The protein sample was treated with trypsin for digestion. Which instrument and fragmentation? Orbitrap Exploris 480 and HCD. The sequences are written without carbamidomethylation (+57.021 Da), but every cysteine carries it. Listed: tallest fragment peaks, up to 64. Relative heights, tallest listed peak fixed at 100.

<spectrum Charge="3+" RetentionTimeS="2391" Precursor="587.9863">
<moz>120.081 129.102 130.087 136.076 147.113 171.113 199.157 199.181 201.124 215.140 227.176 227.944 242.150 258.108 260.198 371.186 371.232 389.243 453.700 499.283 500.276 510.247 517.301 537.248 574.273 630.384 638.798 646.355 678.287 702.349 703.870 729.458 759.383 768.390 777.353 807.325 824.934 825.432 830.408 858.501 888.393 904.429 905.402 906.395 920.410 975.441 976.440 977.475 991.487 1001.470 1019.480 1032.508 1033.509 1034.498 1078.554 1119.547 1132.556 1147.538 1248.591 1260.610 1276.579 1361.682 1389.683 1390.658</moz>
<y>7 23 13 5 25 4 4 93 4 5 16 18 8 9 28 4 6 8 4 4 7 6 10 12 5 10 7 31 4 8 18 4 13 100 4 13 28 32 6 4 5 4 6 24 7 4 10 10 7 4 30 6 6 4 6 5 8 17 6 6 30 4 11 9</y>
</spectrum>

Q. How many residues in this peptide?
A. The peptide has 15 residues.

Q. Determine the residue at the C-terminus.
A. Lysine [K].

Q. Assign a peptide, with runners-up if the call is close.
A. {"LIEDGRGYEVIQEIK": 0.99}

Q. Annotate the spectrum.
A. 129.102 y1-H2O, 130.087 y1-NH3, 136.076 imm Y, 147.113 y1, 199.181 a2, 227.176 b2, 242.150 internal IQ, 258.108 internal QE, 260.198 y2, 371.232 y3-H2O, 389.243 y3, 500.276 y4-NH3, 517.301 y4, 630.384 y5, 646.355 y11²⁺, 703.870 y12²⁺, 729.458 y6, 759.383 y13-H2O²⁺, 768.390 y13²⁺, 824.934 y14²⁺, 825.432 y14²⁺ isotope, 858.501 y7, 1132.556 b10